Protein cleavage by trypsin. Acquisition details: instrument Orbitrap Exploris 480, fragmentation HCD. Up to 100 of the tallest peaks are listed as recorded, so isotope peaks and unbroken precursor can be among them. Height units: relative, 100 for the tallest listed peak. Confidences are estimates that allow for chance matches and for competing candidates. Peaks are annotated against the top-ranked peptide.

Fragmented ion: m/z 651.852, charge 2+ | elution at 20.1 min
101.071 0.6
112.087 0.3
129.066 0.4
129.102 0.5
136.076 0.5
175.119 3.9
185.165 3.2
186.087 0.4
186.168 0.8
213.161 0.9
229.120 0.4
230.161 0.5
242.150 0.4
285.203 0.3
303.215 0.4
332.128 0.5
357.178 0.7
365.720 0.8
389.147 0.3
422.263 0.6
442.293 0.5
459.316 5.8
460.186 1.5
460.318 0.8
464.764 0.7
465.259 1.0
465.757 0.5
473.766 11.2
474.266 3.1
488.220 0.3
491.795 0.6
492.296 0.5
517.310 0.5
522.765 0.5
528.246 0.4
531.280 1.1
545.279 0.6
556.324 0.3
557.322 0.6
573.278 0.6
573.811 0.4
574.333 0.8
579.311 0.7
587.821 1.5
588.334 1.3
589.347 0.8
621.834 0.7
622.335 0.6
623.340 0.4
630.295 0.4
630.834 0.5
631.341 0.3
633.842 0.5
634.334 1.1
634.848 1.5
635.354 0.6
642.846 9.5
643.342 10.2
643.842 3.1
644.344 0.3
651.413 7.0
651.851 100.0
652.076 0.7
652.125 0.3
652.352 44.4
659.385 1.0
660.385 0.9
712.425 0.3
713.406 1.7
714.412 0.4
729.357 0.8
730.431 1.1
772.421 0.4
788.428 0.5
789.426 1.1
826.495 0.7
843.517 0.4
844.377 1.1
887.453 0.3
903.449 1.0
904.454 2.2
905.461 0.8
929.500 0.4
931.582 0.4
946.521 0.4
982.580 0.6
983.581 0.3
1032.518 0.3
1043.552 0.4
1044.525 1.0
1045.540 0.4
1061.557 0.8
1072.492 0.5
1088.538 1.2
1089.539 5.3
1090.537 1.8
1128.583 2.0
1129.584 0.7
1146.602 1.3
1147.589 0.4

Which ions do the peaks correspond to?
175.119 y1 +R; 459.316 y3 +KR; 730.431 y6 +GVD; 365.720 y6²⁺; 843.517 y7 +L; 422.263 y7²⁺; 946.521 y8 +C; 473.766 y8²⁺; 1061.557 y9 +D; 531.280 y9²⁺; 587.821 y10²⁺ +L; 129.066 b2 +GA; 242.150 b3 +L; 357.178 b4 +D; 460.186 b5 +C; 573.278 b6 +L; 630.295 b7 +G; 729.357 b8 +V; 1128.583 b11 +DKR; 442.293 y3-NH3; 557.322 y4-NH3; 712.425 y6-H2O; 713.406 y6-NH3; 826.495 y7-NH3; 929.500 y8-NH3; 464.764 y8-H2O²⁺; 465.259 y8-NH3²⁺; 1043.552 y9-H2O; 1044.525 y9-NH3; 522.765 y9-NH3²⁺; 579.311 y10-NH3²⁺; 101.071 a2; 545.279 a6; 642.846 p-H2O²⁺; 643.342 p-NH3²⁺; 651.851 p²⁺; 229.120 int LD; 285.203 int KR; 332.128 int LDC; 389.147 int DCLG; 112.087 R-NH3 immonium; 460.318 y3+i; 465.757 y8-NH3²⁺+i; 474.266 y8²⁺+i; 643.842 p-NH3²⁺+i; 644.344 p-NH3²⁺+2i; 652.352 p²⁺+i; 714.412 y6-NH3+i; 1129.584 b11+i

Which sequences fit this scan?
- GALDCLGVDKRR (prob. 0.99)

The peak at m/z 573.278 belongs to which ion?
m/z 573.278 is b6: the first 6 residues (GALDCL), charge 1+.